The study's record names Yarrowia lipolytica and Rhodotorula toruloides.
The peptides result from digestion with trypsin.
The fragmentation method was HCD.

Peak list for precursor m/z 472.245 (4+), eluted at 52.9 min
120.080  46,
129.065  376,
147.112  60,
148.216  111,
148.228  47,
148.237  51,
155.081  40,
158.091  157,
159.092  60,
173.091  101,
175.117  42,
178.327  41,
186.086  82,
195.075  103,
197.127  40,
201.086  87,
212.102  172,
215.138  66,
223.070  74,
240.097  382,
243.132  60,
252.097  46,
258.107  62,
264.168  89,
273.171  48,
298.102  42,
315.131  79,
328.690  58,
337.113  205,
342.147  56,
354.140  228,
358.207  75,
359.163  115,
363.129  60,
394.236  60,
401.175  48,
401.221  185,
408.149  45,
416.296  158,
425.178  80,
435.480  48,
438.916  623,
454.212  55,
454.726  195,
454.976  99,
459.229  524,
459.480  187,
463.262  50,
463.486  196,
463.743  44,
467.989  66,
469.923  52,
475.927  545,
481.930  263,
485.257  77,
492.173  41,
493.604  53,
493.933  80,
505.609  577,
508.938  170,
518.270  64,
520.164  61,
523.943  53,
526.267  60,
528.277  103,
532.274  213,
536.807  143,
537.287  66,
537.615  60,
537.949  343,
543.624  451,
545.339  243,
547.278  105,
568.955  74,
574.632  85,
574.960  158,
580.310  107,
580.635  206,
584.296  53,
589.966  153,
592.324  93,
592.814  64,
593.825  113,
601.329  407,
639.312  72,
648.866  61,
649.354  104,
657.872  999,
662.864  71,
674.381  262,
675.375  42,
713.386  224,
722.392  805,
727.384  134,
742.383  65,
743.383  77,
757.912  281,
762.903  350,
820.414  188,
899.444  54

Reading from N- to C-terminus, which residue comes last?
Lysine (K).

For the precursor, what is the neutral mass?
1884.951 Da; that is (m/z − 1.00728) times 4.

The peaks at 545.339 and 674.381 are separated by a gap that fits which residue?
The gap comes to 129.042. The residue that fits is glutamate (E), residue mass 129.043.

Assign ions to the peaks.
y1 = 147.112, y3 = 416.296, y4 = 545.339, y4^2+ = 273.171, y5 = 674.381, y6^2+ = 394.236, y8^2+ = 536.807, y8^3+ = 358.207, y9^2+ = 601.329, y9^3+ = 401.221, y10^2+ = 657.872, y10^3+ = 438.916, y11^2+ = 722.392, y11^3+ = 481.930, y12^2+ = 757.912, y12^3+ = 505.609, y13^3+ = 543.624, b2 = 258.107, y4-H2O^2+ = 264.168, y5-H2O^2+ = 328.690, y9-H2O^2+ = 592.324, y9-NH3^2+ = 592.814, y10-H2O^2+ = 648.866, y10-NH3^2+ = 649.354, y11-H2O^2+ = 713.386, b2-H2O = 240.097, b3-H2O = 354.140, b4-H2O = 425.178, p-NH3^4+ = 467.989, internal NA-CO = 158.091, internal AE-CO = 173.091, internal NA = 186.086, internal AE = 201.086, internal EL-CO = 215.138, internal EL = 243.132, internal NAE = 315.131, internal LEEL = 485.257, internal ELER = 528.277

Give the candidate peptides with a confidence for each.
EQNAELERELEELRK - very high

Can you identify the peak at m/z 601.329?
The identity of the m/z 601.329 peak is y9^2+: the last 9 residues (ERELEELRK), charge 2+.

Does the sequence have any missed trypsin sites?
Uncut after R8 and R14; total 2.